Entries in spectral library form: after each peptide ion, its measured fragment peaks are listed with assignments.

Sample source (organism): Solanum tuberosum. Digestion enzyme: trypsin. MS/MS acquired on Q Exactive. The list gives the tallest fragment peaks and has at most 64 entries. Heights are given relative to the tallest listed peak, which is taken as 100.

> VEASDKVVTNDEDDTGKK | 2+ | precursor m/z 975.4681
[1517.655,8.5%] b14
[1448.722,8.9%] y13
[1320.630,44.1%] y12
[1221.559,79.3%] y11
[1203.546,9.0%] y11-18
[1168.567,15.0%]
[1158.561,7.4%] b11
[1122.491,66.3%] y10
[1104.475,8.2%] y10-18
[1021.443,20.7%] y9
[1003.550,12.3%]
[966.461,29.7%] prec-18^2
[957.459,12.6%]
[949.378,24.7%]
[925.933,7.3%] y17^2
[911.434,7.5%]
[907.398,14.3%] y8
[863.403,12.2%]
[861.412,24.0%] y16^2
[858.276,10.0%]
[828.447,33.7%] b8
[825.895,9.0%] y15^2
[812.413,15.7%]
[792.372,26.2%] y7
[791.372,11.4%]
[779.394,10.4%]
[776.895,18.5%]
[764.430,11.6%]
[729.377,68.0%] b7
[727.373,13.1%]
[724.863,16.0%] y13^2
[711.366,27.4%] b7-18
[710.329,8.5%]
[701.384,12.9%] a7
[663.330,11.9%] y6
[630.307,27.2%] b6
[612.296,10.6%] b6-18
[600.329,10.9%]
[548.305,26.5%] y5
[502.218,25.1%] b5
[501.267,10.6%]
[484.211,8.6%]
[478.097,9.3%]
[433.277,54.3%] y4
[430.233,7.2%] SDKV internal
[402.194,14.5%]
[387.187,8.6%] b4
[384.185,8.1%]
[332.222,18.5%]
[331.160,11.9%] SDK internal
[313.151,9.8%] SDK-18 internal
[300.156,20.9%] b3
[275.200,13.0%]
[246.159,8.3%]
[244.136,19.2%]
[229.119,54.9%] b2
[226.119,13.4%]
[201.121,26.5%] a2
[186.123,22.9%] GK internal
[175.120,7.6%]
[152.057,9.9%]
[147.113,14.5%] y1
[129.103,100.0%] y1-18
[112.058,7.8%]
Estimated confidence: 99%

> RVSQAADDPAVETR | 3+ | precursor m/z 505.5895
[843.395,15.5%] b8
[728.368,7.7%] b7
[674.332,17.2%]
[672.365,26.6%] y6
[626.365,6.2%]
[587.305,12.5%]
[575.316,15.4%] y5
[545.268,6.5%]
[542.306,17.2%] b5
[514.312,8.5%] a5
[471.270,14.1%] b4
[429.100,11.9%]
[405.208,7.7%] y3
[393.222,14.4%]
[360.072,8.4%]
[359.029,100.0%]
[341.029,8.0%]
[336.685,6.1%] y6^2
[284.155,8.6%]
[276.165,18.8%] y2
[275.142,9.7%]
[268.162,12.4%]
[267.075,7.7%]
[265.649,7.3%]
[258.130,8.3%]
[251.126,7.1%]
[249.059,12.2%]
[246.153,10.1%]
[244.152,6.7%]
[231.095,12.4%]
[226.120,7.8%]
[225.053,6.5%]
[223.110,7.0%]
[219.099,7.6%]
[207.032,9.6%]
[199.108,7.9%]
[195.098,6.3%]
[187.092,15.5%]
[185.088,8.0%]
[175.118,27.6%] y1
[173.111,9.5%]
[171.110,7.0%]
[169.098,11.1%]
[167.060,20.8%]
[159.065,12.4%]
[158.093,6.1%] y1-17
[157.109,7.5%] y1-18
[156.076,7.1%]
[155.093,7.0%]
[148.067,6.4%]
[147.109,19.6%]
[146.064,17.0%]
[141.092,8.7%]
[136.071,10.3%]
[130.075,19.5%] y2-17^2
[129.100,47.8%]
[122.014,9.6%]
[120.082,6.9%]
[115.084,8.0%]
[112.074,7.2%]
[110.073,69.9%]
[104.054,20.0%]
[102.057,23.6%]
[101.081,7.1%]
Estimated confidence: 99%

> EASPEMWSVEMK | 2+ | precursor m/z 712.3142
[1260.600,12.5%]
[1136.514,14.3%] y9
[1100.507,11.4%]
[1039.456,12.9%] y8
[1017.511,8.5%]
[937.449,8.8%]
[910.415,26.3%] y7
[817.395,16.9%]
[779.374,26.7%] y6
[765.391,8.8%]
[760.368,8.1%]
[694.355,10.5%]
[623.315,18.5%]
[593.296,27.7%] y5
[579.336,13.6%]
[506.267,8.4%] y4
[496.207,10.2%] b5-18
[494.279,16.7%]
[407.196,13.2%] y3
[389.186,16.1%] y3-18
[385.256,12.8%]
[358.143,16.6%]
[338.182,9.4%]
[326.168,11.4%]
[316.160,9.0%]
[314.135,13.1%]
[296.125,7.9%]
[278.149,30.5%] y2
[277.122,11.6%]
[274.120,14.3%]
[270.109,12.6%] b3-18
[261.116,10.4%]
[251.146,13.5%]
[249.118,11.4%]
[244.125,8.1%]
[242.132,8.7%]
[240.104,9.0%]
[237.135,10.0%]
[229.147,12.0%]
[227.104,84.0%]
[225.105,11.3%]
[223.154,19.4%]
[213.131,14.2%]
[201.097,27.8%]
[199.110,44.2%]
[187.109,9.0%]
[185.121,27.3%]
[183.087,23.6%]
[175.119,22.8%]
[173.100,35.6%]
[167.089,10.5%]
[159.092,16.2%] imm W
[157.102,17.3%]
[155.086,19.7%]
[147.110,26.4%]
[143.111,12.3%]
[136.077,37.8%]
[130.078,18.6%]
[129.096,36.9%]
[120.082,100.0%]
[110.072,83.8%]
[104.054,13.0%] imm M
[102.057,20.7%] a1
[101.074,22.4%]
Estimated confidence: 99%

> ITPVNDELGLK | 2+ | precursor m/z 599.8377
[984.537,57.1%] y9
[898.489,5.0%]
[887.484,42.1%] y8
[834.523,5.2%]
[806.523,6.1%]
[788.414,84.0%] y7
[787.468,8.1%]
[771.389,7.0%] y7-17
[725.344,5.2%]
[674.377,20.7%] y6
[575.316,9.9%]
[559.344,11.1%] y5
[555.240,8.2%] PVNDE internal
[543.296,5.0%] y10^2
[530.301,8.6%]
[504.279,6.0%]
[492.773,51.4%] y9^2
[459.270,4.7%]
[430.303,14.7%] y4
[426.199,10.8%] PVND internal
[359.130,8.3%]
[341.207,5.0%]
[317.217,16.5%] y3
[311.170,10.8%] PVN internal
[283.151,4.8%]
[260.177,7.6%]
[247.109,5.7%]
[244.138,5.9%]
[242.156,7.9%]
[234.144,4.6%]
[230.077,5.2%] ND internal
[228.136,8.4%]
[226.134,7.2%]
[215.140,30.2%] b2
[214.136,4.9%]
[211.134,5.2%]
[203.095,5.1%]
[201.119,6.8%]
[199.120,6.0%]
[197.129,34.6%] b2-18
[187.143,64.7%] a2
[185.129,17.8%]
[183.135,8.2%]
[181.095,4.9%]
[175.114,9.7%]
[173.119,5.4%]
[171.116,11.2%]
[169.133,100.0%]
[159.093,6.9%]
[157.118,12.5%]
[155.096,6.2%]
[152.107,5.7%]
[147.113,32.1%] y1
[143.099,9.6%]
[142.123,29.2%]
[141.096,5.0%]
[136.077,15.0%]
[130.082,20.5%]
[129.102,49.6%] y1-18
[120.082,15.9%]
[115.082,7.6%]
[110.073,18.4%]
[102.057,5.3%]
[101.080,7.4%]
Estimated confidence: 99%

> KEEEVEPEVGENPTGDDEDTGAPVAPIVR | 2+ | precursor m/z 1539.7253
[2335.102,21.7%] y23
[2009.946,21.5%] y20
[1823.842,10.5%] y18
[1716.708,11.9%]
[1709.834,29.5%] y17
[1511.713,9.6%] y15
[1454.701,18.5%] y14
[1369.614,19.0%] b12
[1339.691,21.6%] y13
[1255.560,11.9%] b11
[1224.655,19.7%] y12
[1095.605,8.3%] y11
[1080.537,49.4%]
[1069.503,30.1%] b9
[1061.526,26.6%]
[1008.521,7.6%]
[980.589,63.0%] y10
[970.435,19.9%] b8
[912.481,54.8%]
[897.450,22.8%]
[879.545,18.5%] y9
[822.516,9.1%] y8
[751.482,100.0%] y7
[744.340,82.8%] b6
[726.325,21.2%] b6-18
[716.347,16.1%] a6
[626.272,14.6%]
[615.299,33.5%] b5
[609.261,8.3%]
[597.288,13.7%] b5-18
[587.303,19.5%] a5
[555.361,48.9%] y5
[516.231,17.9%] b4
[512.242,11.8%]
[498.218,17.4%] b4-18
[487.208,13.8%]
[484.323,82.0%] y4
[469.198,7.9%]
[467.289,11.1%] y4-17
[387.188,15.9%] b3
[369.174,19.4%] b3-18
[358.160,11.8%] EEV internal
[351.174,10.2%]
[350.143,12.9%]
[340.152,9.5%] EEV-18 internal
[326.172,10.1%] VEP internal
[259.091,12.3%] EE internal
[258.140,19.9%] b2
[240.132,16.3%] b2-18
[229.120,10.8%] EV internal
[227.098,12.8%]
[226.150,20.9%]
[213.120,14.1%]
[212.135,9.6%]
[204.130,8.3%]
[195.111,14.8%]
[183.139,16.9%]
[175.120,54.7%] y1
[147.114,9.0%]
[136.077,22.9%]
[129.103,45.0%]
[120.082,12.2%]
[116.073,8.6%]
[102.056,8.6%] imm E
Estimated confidence: 95%
Runners-up: EKEEVEPEVGENPTGDDEDTGAPVAPIVR (prob. 5%)